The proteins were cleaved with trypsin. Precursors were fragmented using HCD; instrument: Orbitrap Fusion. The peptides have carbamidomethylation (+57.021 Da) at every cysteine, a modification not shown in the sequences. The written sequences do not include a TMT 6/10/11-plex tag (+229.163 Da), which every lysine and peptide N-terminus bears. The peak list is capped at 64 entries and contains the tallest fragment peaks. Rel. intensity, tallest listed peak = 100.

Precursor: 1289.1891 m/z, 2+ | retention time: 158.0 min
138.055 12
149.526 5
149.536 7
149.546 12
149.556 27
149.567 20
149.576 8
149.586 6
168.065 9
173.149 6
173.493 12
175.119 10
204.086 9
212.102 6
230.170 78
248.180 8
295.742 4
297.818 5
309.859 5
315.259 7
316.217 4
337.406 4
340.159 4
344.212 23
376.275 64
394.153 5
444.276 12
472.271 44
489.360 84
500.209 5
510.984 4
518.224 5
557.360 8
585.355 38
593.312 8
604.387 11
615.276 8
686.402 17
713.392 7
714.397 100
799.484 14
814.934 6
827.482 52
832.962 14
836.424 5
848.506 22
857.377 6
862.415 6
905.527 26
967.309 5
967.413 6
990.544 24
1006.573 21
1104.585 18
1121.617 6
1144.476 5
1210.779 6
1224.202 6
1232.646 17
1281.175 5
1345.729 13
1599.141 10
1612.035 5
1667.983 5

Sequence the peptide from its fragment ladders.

The neutral mass is 2576.364 Da for the 2+ precursor at m/z 1289.1891.

Starting from water plus a proton (19.018), the y series reads from the C-terminus:
y1 376.275: +357.257 = K(+229.16)
y2 489.360: +113.085 = L/I
y3 604.387: +115.027 = D
y5 848.506: +244.119 = maybe F + P, or L/I + M; order not shown
y6 905.527: +57.021 = G
y7 1006.573: +101.046 = T
y? 1345.729: +339.156 = an unassigned stretch
MH+ - last y ion: 1231.64 = an unassigned stretch

b series read N-terminus first; origin at a proton (1.007):
b1 344.212: +343.205 = N with the terminal +229.16
b2 472.271: +128.059 = Q
b3 585.355: +113.084 = L/I
b4 714.397: +129.042 = E
b5 827.482: +113.085 = L/I
b6 990.544: +163.062 = Y
b7 1104.585: +114.041 = N
b8 1232.646: +128.061 = Q

Sequence with mass gaps: NQLELYNQ<339.156>TG<244.119>DLK. L stands for leucine or isoleucine, which have the same mass.

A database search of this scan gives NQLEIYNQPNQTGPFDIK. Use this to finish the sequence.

PNQ accounts for the 339.156 gap (calc. 339.154).
PF accounts for the 244.119 gap (calc. 244.121).
The whole peptide comes to 2576.364 Da, against 2576.364 measured.

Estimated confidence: high, 99%
Annotation: 376.275 -> y1+ +K | 489.360 -> y2+ +I | 604.387 -> y3+ +D | 848.506 -> y5+ +PF | 905.527 -> y6+ +G | 1006.573 -> y7+ +T | 1345.729 -> y10+ +PNQ | 344.212 -> b1+ +N | 472.271 -> b2+ +Q | 585.355 -> b3+ +L | 714.397 -> b4+ +E | 827.482 -> b5+ +I | 990.544 -> b6+ +Y | 1104.585 -> b7+ +N | 1232.646 -> b8+ +Q | 316.217 -> a1+ | 444.276 -> a2+ | 557.360 -> a3+ | 686.402 -> a4+ | 799.484 -> a5+ | 212.102 -> internal-PN | 340.159 -> internal-NQP | 230.170 -> whole tag